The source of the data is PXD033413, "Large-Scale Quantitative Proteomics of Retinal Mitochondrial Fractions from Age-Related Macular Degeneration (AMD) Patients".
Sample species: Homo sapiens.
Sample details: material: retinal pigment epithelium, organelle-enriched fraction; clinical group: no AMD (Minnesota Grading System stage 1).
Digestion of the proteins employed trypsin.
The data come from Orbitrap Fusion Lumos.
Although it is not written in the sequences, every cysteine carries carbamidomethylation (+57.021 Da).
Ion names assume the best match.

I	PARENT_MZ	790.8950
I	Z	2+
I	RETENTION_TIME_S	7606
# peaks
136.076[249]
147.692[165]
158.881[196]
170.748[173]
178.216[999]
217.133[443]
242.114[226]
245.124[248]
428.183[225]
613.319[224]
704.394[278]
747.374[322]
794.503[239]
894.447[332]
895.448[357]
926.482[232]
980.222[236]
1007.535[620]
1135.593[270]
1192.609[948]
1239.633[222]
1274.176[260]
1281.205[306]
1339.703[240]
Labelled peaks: y6 = 747.374, y7 +F = 894.447, y8 +I = 1007.535, y9 +Q = 1135.593, y10 +G = 1192.609, b3 +SGP = 242.114, y7+i = 895.448
Best hit: SGPFGQIFRPDNFV
Match confidence: 0.90
Competing matches: -
Theoretical neutral mass: 1579.7783 Da | Error: -1.8 ppm | Intensity explained: 38% | Termini: one end was not made by the enzyme